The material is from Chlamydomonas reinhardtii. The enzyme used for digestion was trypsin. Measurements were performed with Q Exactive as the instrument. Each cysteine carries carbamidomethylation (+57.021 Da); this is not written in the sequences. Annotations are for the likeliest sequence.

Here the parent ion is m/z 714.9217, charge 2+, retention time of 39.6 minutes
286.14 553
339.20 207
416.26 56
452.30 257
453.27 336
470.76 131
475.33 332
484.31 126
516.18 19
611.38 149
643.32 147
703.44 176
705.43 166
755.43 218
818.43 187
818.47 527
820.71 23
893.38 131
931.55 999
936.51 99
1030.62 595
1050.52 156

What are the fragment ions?
y4 (475.33) | y6 +VE (703.44) | y7 +D (818.47) | y8 +L (931.55) | y9 +V (1030.62) | b3 +LGD (286.14) | b6 +LVL (611.38) | b9-18 (936.51)

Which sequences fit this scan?
LGDLVLDVESLKK
Certainty: high, 99%
Also possible: n/a